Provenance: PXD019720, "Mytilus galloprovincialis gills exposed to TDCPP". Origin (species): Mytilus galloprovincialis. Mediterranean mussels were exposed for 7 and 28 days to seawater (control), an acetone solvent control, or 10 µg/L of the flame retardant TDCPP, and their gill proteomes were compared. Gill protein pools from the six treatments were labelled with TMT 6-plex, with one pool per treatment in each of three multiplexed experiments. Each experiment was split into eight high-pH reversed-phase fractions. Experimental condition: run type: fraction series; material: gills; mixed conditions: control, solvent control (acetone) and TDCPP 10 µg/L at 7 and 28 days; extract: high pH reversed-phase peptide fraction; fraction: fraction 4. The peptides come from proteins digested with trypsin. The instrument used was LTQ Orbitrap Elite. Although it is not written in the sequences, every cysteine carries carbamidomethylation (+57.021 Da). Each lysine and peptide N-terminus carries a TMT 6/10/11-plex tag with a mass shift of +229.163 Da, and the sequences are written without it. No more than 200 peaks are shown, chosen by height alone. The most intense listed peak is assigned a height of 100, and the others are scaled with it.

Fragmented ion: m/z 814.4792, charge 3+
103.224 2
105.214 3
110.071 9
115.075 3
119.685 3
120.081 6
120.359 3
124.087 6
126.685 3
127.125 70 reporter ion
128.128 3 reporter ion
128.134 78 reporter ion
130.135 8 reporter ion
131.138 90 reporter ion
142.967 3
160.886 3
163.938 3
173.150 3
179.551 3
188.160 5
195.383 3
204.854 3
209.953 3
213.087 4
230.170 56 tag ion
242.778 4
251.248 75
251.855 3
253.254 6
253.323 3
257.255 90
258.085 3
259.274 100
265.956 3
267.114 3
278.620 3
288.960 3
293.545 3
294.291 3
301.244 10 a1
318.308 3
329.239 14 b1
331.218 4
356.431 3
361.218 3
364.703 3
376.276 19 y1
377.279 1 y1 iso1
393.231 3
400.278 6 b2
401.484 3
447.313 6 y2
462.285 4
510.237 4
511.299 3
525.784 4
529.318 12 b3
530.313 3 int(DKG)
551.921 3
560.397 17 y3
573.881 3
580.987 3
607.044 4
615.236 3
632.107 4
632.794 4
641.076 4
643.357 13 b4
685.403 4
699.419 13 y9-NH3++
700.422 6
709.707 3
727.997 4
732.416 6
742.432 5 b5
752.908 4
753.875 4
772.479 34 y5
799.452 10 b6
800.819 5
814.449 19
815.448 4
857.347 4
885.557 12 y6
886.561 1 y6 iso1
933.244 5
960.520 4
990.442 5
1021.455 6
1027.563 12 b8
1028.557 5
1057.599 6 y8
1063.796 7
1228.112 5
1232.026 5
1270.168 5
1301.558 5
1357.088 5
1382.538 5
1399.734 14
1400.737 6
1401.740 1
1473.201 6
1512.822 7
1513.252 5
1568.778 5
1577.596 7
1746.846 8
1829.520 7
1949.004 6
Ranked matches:
  VAENVGIDKGDIPDLAK: confident, 99%
Modifications: only the fixed ones
Elemental formula: C100[13C]12H188N23[15N]3O33
Theoretical neutral mass: 2440.4146 Da
Source protein: Phosphatidylinositol-binding clathrin assembly protein (MGAL_10B021994, A0A8B6DG25)
Taxon: Mytilus galloprovincialis
Precursor neutral mass: 2440.416 Da